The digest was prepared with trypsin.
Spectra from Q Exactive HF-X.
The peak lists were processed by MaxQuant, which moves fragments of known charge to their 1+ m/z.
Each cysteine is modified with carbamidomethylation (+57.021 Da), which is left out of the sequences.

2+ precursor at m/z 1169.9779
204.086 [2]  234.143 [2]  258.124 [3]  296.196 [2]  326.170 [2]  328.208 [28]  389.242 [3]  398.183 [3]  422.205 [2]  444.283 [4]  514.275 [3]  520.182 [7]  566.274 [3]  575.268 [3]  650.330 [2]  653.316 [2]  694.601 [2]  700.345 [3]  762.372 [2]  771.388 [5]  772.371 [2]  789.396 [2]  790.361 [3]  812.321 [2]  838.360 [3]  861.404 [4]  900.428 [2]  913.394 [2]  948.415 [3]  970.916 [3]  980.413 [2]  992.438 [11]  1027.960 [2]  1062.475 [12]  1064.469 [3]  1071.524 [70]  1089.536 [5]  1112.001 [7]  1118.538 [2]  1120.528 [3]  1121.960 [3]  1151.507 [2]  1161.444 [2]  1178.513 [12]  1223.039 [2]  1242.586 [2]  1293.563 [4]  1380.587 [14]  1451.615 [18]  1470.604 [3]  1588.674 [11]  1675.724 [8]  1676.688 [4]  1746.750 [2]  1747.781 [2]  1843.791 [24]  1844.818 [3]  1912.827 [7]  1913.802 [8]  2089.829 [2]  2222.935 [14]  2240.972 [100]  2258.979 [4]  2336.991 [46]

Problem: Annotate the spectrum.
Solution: 328.208 = y2 | 514.275 = y4 | 700.345 = y5 | 771.388 = y6 | 900.428 = y7 | 1178.513 = y9 | 1293.563 = y10 | 1380.587 = y11 | 1451.615 = y12 | 1588.674 = y13 | 1675.724 = y14 | 838.360 = y14^2 | 1746.750 = y15 | 1843.791 = y16 | 258.124 = b2 | 1161.444 = b11 | 913.394 = y16-H2O^2 | 1912.827 = y17-H3PO4 | 992.438 = y18-H3PO4^2 | 1027.960 = y19-H3PO4^2 | 398.183 = b4-H3PO4 | 566.274 = b6-H3PO4 | 653.316 = b7-H3PO4 | 790.361 = b8-H3PO4 | 861.404 = b9-H3PO4 | 948.415 = b10-H3PO4 | 1470.604 = b14-H3PO4 | 1913.802 = b18-H3PO4

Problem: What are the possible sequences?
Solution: WAAS[Phospho]PASHASDDYEAWADFR[Label:13C(6)] [99%]